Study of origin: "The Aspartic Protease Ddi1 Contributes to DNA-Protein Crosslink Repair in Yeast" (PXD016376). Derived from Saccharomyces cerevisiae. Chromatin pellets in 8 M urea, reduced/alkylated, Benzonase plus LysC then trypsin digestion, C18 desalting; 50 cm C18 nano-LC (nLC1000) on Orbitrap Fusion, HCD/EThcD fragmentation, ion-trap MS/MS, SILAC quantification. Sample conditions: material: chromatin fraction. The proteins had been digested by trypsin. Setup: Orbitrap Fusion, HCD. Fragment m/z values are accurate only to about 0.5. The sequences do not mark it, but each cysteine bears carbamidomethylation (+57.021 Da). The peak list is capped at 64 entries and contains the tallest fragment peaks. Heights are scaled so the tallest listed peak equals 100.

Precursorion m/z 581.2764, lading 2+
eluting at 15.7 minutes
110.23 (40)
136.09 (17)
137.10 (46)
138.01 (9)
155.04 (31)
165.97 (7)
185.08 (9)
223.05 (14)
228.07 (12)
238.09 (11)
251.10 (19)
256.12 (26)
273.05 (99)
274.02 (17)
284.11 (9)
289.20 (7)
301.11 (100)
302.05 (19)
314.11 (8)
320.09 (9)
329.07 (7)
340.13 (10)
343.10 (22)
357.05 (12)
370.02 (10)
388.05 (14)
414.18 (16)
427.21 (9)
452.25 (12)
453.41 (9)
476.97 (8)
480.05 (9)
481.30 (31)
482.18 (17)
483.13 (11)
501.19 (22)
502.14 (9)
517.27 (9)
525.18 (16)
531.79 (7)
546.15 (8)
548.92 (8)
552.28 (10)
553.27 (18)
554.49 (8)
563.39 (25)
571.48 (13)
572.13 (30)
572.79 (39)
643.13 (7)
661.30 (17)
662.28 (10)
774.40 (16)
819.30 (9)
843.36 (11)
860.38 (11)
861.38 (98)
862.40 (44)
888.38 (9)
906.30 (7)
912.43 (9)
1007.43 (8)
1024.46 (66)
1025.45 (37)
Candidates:
1) HYSLCSASTK[Label:13C(6)15N(2)] (99%)
Modifications: a heavy SILAC label on K10
Elemental formula: C42[13C]6H76N12[15N]2O17S
Calculated mass: 1160.5376 Da
Precursor mass error: +0.6 ppm
Share of listed intensity explained: 60%
Backbone bonds with an ion: 9 of 9
Precursor neutral mass: 1160.538 Da
Residues whose order the peaks leave open: none
Assigned peaks: 301.11 [b2]; 273.05 [a2]; 861.38 [y8]; 1024.46 [y9]; 137.10 [y1-H2O]; 862.40 [y8 M+1]; 1025.45 [y9 M+1]; 155.04 [y1]; 572.13 [parent-H2O(2+)]; 256.12 [y2]; 501.19 [b4 or y5]; 343.10 [y3]; 251.10 [y5(2+)]; 661.30 [y6]; 136.09 [immonium Y]; 414.18 [y4]; 774.40 [y7]; 388.05 [b3]; 843.36 [y8-H2O]; 238.09 [y2-H2O]; 370.02 [b3-H2O]; 819.30 [b7]; 888.38 [b8-H2O]; 906.30 [b8]